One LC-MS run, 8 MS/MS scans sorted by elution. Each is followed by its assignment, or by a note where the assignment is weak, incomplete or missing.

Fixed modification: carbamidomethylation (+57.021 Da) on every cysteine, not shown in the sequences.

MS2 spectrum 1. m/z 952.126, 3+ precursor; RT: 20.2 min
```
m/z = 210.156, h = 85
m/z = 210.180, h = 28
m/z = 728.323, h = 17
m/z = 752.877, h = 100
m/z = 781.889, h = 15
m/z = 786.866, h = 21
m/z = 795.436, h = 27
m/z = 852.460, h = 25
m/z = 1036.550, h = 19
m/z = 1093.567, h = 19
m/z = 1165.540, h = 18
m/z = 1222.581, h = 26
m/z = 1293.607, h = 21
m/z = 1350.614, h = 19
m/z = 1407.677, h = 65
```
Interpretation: GAP[+15.9949]GEKGEGGPP[+15.9949]GVAGPP[+15.9949]GGSGP[+15.9949]AGPP[+15.9949]GPQGVK
Assignment confidence: outside chance, 30%
Next best: something unlisted (favoured, 70%)
Annotation: 752.88 is y17++, 1407.68 is y16, 795.44 is y8, 1222.58 is b14, 852.46 is y9, 1293.61 is b15, 1093.57 is y12, 1350.61 is b16, 1036.55 is y11

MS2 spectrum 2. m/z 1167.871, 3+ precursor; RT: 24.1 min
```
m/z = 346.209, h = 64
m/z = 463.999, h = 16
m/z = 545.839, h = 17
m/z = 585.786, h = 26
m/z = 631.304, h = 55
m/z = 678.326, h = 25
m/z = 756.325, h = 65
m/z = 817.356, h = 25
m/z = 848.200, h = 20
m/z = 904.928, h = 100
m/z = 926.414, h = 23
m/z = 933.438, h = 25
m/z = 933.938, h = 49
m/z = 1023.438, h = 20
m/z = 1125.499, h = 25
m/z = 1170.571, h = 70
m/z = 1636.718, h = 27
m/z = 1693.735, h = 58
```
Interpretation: GAP[+15.9949]GDRGEP[+15.9949]GPP[+15.9949]GPAGFAGPP[+15.9949]GADGQPGAKGEP[+15.9949]GDAGAK
Assignment confidence: outside chance, 30%
Next best: something unlisted (favoured, 70%)
Annotation: 904.93 is y20++, 1170.57 is y13, 756.33 is b8, 346.21 is y4, 1693.74 is b19, 631.30 is y7, 933.94 is y21++ isotope, 1636.72 is b18, 585.79 is y13++, 817.36 is y9, 933.44 is y21++, 678.33 is y15++, 926.41 is b10, 1023.44 is b11

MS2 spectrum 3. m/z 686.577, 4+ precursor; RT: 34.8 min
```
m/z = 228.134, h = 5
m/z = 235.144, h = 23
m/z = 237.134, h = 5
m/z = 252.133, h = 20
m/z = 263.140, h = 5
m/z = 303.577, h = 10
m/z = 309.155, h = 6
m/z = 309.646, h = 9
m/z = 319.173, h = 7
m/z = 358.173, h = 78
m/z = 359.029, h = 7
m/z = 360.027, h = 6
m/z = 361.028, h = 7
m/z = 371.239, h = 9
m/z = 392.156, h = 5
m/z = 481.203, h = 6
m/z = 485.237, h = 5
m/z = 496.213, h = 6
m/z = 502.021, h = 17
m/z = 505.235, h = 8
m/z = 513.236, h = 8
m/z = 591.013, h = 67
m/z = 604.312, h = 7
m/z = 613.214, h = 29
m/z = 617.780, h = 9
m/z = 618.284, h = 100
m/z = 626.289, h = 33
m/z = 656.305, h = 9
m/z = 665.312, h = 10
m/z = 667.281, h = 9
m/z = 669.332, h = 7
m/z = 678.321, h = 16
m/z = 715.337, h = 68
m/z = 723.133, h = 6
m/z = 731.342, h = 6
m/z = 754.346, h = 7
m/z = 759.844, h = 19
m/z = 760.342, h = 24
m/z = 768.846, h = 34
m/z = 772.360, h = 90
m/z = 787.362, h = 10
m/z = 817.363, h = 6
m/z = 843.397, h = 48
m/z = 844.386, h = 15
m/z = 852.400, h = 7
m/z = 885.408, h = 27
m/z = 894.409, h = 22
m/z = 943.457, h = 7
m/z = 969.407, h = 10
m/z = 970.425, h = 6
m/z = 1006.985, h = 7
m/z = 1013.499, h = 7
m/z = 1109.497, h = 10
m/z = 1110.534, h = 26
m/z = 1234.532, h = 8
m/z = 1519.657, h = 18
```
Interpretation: QGPSGASGERGPP[+15.9949]GPMGPPGLAGPP[+15.9949]GESGR
Assignment confidence: outside chance, 35%
Next best: something unlisted (favoured, 65%)
Annotation: 618.28 is y6, 772.36 is y8, 358.17 is y7++, 715.34 is y7, 843.40 is y9, 768.85 is b17++, 626.29 is b14++, 885.41 is b20-H2O++, 760.34 is b17-NH3++, 894.41 is b20++, 252.13 is internal GPP, 759.84 is b17-H2O++, 1519.66 is b17-NH3, 309.65 is y6++, 617.78 is b14-NH3++, 1234.53 is b14-NH3, 505.24 is y5, 319.17 is y3, 1013.50 is y11, 754.35 is y8-H2O, 604.31 is y13++, 817.36 is b18++, 731.34 is b16-H2O++, 309.16 is internal GPPG, 481.20 is b6-NH3

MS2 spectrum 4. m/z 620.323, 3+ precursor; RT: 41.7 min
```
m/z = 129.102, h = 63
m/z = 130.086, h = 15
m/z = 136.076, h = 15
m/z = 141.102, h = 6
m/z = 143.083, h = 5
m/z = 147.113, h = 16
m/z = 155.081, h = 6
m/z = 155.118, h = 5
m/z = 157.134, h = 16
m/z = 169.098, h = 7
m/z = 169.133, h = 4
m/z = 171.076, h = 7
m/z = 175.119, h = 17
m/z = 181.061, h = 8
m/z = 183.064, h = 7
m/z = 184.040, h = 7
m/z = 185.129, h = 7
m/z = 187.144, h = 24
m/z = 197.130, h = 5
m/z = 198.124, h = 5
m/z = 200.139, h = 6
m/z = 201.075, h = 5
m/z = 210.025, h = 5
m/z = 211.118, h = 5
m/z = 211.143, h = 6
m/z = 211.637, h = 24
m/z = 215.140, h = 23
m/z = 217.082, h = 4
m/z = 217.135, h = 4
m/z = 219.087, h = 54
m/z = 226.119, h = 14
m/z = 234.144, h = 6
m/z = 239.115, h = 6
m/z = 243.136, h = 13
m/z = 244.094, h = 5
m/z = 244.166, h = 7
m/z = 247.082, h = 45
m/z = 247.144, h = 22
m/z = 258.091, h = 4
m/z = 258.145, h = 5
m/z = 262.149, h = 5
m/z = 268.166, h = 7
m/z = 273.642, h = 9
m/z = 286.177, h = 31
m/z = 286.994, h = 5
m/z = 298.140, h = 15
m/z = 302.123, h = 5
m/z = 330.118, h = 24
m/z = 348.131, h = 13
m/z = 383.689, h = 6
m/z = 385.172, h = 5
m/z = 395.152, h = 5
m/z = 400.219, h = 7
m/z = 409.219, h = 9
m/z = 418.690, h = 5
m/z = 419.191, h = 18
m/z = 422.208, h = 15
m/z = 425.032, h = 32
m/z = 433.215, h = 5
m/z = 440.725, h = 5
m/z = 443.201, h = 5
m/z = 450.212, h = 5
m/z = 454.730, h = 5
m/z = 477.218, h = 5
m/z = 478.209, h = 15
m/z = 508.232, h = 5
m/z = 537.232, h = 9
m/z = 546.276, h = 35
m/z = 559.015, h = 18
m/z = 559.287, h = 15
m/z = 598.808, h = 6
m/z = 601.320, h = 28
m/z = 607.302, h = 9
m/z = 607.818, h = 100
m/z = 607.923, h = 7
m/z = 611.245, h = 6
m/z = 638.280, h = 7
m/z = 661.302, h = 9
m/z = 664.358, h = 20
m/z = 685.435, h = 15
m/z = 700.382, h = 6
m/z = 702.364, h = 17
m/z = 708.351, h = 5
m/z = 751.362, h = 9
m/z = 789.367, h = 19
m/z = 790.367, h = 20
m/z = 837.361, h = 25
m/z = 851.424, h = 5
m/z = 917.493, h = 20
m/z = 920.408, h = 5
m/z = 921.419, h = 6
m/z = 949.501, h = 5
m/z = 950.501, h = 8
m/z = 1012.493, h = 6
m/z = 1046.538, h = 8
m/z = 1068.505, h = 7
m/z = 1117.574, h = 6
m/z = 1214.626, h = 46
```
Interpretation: N[+0.9840]ETLALPAESKTPEVEK at M+2
Assignment confidence: uncertain, 55%
Next best: NETLALPAESKTPEVEK at M+3 (outside chance, 35%)
The extra dalton could be deamidation or an isotope peak.
Taxon: Homo sapiens
Annotation (top candidate): 607.82 is y11++, 129.10 is y1-H2O, 1214.63 is y11, 286.18 is internal TLA, 601.32 is y5, 664.36 is y12++, 917.49 is y8, 702.36 is y6, 147.11 is y1, 130.09 is y1-NH3, 559.29 is y10++, 298.14 is internal PAE, 1046.54 is y9, 268.17 is internal TLA-H2O, 1117.57 is y10, 598.81 is y11-H2O++, 258.15 is y2-H2O, 385.17 is internal PAES, 217.08 is a2

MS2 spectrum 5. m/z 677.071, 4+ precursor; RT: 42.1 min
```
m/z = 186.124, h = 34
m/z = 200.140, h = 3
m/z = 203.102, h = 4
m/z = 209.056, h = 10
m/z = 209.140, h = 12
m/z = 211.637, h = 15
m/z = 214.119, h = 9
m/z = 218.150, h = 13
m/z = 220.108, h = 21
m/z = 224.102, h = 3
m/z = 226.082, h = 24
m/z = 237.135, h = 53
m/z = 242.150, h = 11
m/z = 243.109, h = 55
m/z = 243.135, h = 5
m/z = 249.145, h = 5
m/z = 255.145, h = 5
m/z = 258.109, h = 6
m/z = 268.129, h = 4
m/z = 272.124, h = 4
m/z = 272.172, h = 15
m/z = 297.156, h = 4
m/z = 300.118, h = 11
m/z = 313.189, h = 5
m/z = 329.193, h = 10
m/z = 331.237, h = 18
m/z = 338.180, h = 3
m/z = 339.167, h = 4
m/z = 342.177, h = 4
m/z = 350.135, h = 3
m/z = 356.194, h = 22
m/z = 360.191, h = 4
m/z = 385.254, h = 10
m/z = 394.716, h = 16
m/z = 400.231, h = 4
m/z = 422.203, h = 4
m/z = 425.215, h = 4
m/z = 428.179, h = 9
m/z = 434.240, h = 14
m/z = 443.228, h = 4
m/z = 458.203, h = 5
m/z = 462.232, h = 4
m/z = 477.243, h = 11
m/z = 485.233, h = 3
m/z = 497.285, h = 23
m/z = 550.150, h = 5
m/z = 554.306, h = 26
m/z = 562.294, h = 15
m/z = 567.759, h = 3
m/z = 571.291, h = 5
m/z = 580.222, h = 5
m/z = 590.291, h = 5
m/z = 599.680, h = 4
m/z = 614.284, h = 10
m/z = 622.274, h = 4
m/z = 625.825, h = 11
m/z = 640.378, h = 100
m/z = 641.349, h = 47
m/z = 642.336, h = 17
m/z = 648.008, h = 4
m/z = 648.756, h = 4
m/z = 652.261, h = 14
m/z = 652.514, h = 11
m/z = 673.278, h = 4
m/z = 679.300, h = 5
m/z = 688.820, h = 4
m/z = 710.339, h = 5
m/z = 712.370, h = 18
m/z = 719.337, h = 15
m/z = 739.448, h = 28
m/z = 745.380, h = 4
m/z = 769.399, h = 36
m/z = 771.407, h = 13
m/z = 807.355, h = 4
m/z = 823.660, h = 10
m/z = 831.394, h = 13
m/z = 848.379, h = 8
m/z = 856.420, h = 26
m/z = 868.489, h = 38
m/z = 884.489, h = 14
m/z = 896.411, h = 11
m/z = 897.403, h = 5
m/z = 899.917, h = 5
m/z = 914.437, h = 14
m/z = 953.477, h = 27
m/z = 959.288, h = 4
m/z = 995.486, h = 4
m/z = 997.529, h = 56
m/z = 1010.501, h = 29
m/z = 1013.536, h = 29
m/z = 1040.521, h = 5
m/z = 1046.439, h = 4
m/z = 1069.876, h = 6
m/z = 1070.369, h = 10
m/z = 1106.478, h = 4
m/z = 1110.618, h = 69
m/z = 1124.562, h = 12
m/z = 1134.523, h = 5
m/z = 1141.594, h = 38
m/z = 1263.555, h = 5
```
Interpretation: GFSGLQGPP[+15.9949]GPP[+15.9949]GSP[+15.9949]GEQGPSGASGPAGPR
Assignment confidence: favoured, 65%
Next best: something unlisted (outside chance, 35%)
Annotation: 641.35 is y7, 769.40 is y9, 1010.50 is y12, 953.48 is y11, 554.31 is y6, 856.42 is y10, 497.29 is y5, 356.19 is internal GLQG, 712.37 is y8, 272.17 is y2, 719.34 is y16++, 434.24 is a5, 914.44 is b10, 300.12 is internal P[+15.9949]GE, 477.24 is y11++, 896.41 is y20++, 329.19 is y3, 428.18 is internal P[+15.9949]GEQ, 258.11 is internal P[+15.9949]GS, 590.29 is b6, 249.15 is y5++, 710.34 is y16-H2O++, 255.15 is y2-NH3, 897.40 is b10-NH3, 400.23 is y4, 268.13 is internal GPP[+15.9949], 462.23 is b5

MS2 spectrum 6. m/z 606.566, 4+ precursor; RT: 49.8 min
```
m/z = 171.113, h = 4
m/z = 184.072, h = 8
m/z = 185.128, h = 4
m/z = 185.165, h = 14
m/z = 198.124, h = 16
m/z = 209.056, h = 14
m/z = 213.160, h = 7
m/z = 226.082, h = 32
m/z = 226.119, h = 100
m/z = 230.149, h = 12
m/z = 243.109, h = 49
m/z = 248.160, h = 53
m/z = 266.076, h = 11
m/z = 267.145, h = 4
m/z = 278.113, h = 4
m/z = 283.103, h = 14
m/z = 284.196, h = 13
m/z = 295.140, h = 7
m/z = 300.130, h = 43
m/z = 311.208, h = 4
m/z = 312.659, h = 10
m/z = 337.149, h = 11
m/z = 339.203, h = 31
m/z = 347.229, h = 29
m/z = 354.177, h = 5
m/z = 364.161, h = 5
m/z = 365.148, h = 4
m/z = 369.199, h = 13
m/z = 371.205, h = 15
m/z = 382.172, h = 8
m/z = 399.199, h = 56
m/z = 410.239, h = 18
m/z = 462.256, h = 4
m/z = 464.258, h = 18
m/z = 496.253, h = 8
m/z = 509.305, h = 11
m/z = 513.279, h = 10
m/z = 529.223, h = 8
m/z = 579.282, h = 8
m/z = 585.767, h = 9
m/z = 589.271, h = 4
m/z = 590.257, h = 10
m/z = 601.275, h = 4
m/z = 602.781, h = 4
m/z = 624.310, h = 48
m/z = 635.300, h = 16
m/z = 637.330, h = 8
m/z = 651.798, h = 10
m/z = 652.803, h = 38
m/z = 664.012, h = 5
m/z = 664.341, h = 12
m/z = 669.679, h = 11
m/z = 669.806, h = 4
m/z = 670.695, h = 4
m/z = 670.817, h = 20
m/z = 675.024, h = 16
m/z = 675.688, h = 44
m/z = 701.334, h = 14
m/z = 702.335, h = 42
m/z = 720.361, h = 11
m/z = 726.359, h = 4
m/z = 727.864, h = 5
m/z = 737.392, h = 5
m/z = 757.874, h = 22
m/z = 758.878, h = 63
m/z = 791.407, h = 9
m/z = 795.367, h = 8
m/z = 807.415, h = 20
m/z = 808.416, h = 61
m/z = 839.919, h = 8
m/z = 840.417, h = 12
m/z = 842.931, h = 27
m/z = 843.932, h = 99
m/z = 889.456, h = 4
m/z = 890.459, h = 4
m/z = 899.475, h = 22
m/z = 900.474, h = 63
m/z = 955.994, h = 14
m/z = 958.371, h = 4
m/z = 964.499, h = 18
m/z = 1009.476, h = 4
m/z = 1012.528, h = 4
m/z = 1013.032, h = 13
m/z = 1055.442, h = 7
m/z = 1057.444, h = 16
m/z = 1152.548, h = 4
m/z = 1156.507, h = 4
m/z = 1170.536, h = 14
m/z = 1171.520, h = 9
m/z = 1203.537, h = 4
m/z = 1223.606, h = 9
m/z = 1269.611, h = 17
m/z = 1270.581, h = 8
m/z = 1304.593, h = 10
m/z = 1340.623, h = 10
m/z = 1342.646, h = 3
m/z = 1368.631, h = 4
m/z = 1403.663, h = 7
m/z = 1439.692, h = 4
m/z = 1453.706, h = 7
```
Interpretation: NQGVPQIAVLVTHRDSEDN[+0.9840]VTK at M+2
Assignment confidence: probable, 90%
Chemical formula: C102H169N31O37 | Taxon: Homo sapiens
Annotation: 399.20 is b4, 248.16 is y2, 243.11 is b2, 624.31 is b6, 300.13 is b3, 226.08 is b2-NH3, 339.20 is internal PQI, 347.23 is y3, 842.93 is y15++, 899.48 is y16++, 757.87 is y13++, 807.42 is y14++, 410.24 is internal PQIA, 675.02 is y18+++, 371.21 is a4, 701.33 is y12++, 283.10 is b3-NH3, 284.20 is internal IAV, 230.15 is y2-H2O, 720.36 is b7-NH3, 509.31 is internal PQIAV, 651.80 is y11++, 791.41 is b8-NH3, 496.25 is b5, 382.17 is b4-NH3, 737.39 is b7, 462.26 is y4, 601.28 is y10++

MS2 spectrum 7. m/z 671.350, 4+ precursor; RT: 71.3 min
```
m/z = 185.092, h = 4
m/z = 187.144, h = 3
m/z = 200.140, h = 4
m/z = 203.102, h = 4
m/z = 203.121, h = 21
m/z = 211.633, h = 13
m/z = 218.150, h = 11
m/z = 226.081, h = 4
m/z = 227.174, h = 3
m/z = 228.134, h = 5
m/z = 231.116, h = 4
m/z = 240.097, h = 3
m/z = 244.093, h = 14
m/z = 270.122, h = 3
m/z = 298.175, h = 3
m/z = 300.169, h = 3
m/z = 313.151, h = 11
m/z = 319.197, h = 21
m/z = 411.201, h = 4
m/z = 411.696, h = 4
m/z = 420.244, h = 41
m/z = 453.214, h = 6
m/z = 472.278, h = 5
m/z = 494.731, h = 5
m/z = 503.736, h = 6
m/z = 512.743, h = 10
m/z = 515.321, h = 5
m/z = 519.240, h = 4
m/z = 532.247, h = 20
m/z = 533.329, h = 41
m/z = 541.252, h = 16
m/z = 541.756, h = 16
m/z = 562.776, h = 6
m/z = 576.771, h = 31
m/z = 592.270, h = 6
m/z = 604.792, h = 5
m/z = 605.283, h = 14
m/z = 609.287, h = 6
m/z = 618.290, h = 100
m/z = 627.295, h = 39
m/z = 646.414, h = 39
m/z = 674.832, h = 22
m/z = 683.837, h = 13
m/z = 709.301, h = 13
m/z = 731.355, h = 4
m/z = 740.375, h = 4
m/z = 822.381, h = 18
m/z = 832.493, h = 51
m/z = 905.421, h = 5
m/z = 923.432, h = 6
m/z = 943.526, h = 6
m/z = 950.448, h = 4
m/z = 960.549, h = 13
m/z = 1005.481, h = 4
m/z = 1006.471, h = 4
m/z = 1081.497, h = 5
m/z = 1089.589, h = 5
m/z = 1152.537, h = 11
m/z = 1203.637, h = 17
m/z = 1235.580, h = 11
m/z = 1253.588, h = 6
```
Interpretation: MVSHHN[+0.9840]LTTGATLINEQWLLTTAK at M+2
Assignment confidence: favoured, 75%
Next best: MVSHHNLTTGATLINEQWLLTTAK at M+3 (outside chance, 15%)
The extra dalton could be deamidation or an isotope peak.
Annotation (top candidate): 832.49 is y7, 420.24 is y4, 533.33 is y5, 646.41 is y6, 203.12 is a2, 319.20 is y3, 1203.64 is y10, 960.55 is y8, 218.15 is y2, 943.53 is y8-NH3, 592.27 is b5, 1089.59 is y9, 515.32 is y5-H2O, 231.12 is b2, 200.14 is y2-H2O

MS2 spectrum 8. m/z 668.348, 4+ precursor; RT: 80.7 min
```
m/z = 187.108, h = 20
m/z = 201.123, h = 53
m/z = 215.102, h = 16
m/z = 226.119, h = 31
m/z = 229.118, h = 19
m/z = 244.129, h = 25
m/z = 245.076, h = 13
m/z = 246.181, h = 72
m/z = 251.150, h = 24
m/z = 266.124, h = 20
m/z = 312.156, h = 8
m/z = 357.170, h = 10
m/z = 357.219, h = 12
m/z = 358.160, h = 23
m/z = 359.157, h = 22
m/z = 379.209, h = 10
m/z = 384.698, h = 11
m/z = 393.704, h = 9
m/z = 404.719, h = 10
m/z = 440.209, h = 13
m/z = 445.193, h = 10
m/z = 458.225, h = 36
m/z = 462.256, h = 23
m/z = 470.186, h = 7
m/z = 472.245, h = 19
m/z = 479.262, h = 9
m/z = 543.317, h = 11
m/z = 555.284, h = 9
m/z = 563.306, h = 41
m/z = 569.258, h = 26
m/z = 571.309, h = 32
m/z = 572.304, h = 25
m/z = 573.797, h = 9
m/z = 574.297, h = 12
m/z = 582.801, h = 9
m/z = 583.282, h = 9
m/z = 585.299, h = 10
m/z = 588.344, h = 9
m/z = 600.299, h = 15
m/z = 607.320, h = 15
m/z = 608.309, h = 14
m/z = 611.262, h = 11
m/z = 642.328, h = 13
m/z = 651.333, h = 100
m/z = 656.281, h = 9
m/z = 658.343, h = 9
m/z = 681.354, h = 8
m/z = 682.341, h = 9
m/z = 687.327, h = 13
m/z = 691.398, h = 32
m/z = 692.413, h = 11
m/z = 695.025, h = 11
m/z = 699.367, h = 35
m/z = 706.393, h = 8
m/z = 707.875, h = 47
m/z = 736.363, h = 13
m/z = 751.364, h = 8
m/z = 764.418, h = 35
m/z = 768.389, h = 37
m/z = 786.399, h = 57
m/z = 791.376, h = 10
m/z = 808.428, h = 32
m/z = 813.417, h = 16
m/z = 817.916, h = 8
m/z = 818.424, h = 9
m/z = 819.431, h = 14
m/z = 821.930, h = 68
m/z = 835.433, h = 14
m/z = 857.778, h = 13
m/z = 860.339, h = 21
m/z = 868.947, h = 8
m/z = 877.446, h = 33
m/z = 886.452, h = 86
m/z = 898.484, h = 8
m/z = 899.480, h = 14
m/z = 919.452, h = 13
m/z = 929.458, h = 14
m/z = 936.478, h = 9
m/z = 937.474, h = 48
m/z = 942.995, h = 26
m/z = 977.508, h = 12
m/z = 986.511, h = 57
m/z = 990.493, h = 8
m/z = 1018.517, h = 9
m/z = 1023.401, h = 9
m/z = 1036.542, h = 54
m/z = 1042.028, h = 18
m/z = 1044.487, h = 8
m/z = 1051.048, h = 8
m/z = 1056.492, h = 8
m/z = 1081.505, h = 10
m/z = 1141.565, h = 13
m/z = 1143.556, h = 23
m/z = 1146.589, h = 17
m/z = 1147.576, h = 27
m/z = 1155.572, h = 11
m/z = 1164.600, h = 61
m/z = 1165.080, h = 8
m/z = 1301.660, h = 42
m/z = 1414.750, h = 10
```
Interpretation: VDKDLQSLEDILHQVEN[+0.9840]KTSEVK at M+2
Assignment confidence: favoured, 65%
Next best: VDKDLQSLEDILHQ[+0.9840]VENKTSEVK at M+2 (outside chance, 15%); VDKDLQSLEDILHQVENKTSEVK at M+3 (outside chance, 10%)
The extra dalton could be deamidation or an isotope peak.
Taxon: Homo sapiens
Annotation (top candidate): 246.18 is y2, 786.40 is b7, 563.31 is y5, 768.39 is b7-H2O, 458.23 is b4, 699.37 is b6, 571.31 is b5, 691.40 is y6, 1147.58 is b20++, 1143.56 is b10, 462.26 is y4, 358.16 is internal LED, 359.16 is internal DKD, 187.11 is a2, 215.10 is b2, 899.48 is b8, 440.21 is b4-H2O, 543.32 is a5, 384.70 is b7-H2O++, 379.21 is internal LHQ, 445.19 is internal SLED, 393.70 is b7++, 682.34 is b6-NH3, 479.26 is internal DILH, 818.42 is b14++ isotope, 817.92 is b14++, 681.35 is b6-H2O

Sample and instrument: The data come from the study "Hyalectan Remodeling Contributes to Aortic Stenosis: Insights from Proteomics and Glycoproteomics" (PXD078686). Species: Homo sapiens. Leaflets washed, sequential 0.5 M NaCl then 4 M GuHCl extraction; deglycosylation with PNGase F in H2 18O, reduction, alkylation, trypsin digestion, C18 cleanup; nanoLC-MS/MS data-dependent acquisition on Q Exactive HF. Protein digestion was performed with trypsin. Spectra were recorded on Q Exactive HF using HCD fragmentation.